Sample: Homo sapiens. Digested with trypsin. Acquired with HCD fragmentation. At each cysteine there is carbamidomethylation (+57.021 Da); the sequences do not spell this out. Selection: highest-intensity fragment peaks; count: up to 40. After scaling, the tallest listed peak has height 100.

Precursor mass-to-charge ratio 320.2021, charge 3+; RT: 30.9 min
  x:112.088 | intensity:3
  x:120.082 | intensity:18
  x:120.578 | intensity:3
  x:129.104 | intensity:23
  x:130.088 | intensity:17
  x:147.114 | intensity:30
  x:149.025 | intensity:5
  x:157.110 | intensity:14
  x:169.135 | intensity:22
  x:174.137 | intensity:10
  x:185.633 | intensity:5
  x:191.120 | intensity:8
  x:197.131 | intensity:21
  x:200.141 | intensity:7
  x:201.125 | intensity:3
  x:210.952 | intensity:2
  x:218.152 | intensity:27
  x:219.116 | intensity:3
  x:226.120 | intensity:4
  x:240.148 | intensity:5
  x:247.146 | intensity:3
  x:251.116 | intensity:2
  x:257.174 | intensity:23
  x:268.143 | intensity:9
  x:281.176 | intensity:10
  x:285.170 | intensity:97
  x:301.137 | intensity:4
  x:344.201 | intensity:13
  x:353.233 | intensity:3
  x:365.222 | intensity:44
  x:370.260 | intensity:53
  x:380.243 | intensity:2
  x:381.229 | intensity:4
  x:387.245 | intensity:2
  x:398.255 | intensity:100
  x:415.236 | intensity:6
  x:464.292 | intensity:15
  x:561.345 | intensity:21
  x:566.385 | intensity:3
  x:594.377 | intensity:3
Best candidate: RQLPVFAK
P(correct): 99%
Other candidates: none found
Mods: none
Formula: C45H75N13O10
Precursor error: +8.8 ppm
Source protein: Uncharacterized protein C1orf94 (C1orf94, Q6P1W5)
Protein's organism: Homo sapiens
Neutral mass: 957.584 Da
Ions assigned:
- 112.088: R-NH3 immonium
- 120.082: F immonium
- 129.104: y1-H2O
- 130.088: y1-NH3
- 147.114: y1
- 169.135: int. PV-CO
- 191.120: b3-NH3++
- 197.131: int. PV
- 200.141: y2-H2O
- 201.125: y2-NH3
- 218.152: y2
- 219.116: int. FA
- 247.146: int. VF
- 257.174: a2
- 268.143: b2-NH3
- 281.176: y5++
- 285.170: b2
- 344.201: int. PVF
- 365.222: y3
- 370.260: a3
- 380.243: b3-H2O
- 381.229: b3-NH3
- 398.255: b3
- 415.236: int. PVFA
- 464.292: y4
- 561.345: y5
- 566.385: a5
- 594.377: b5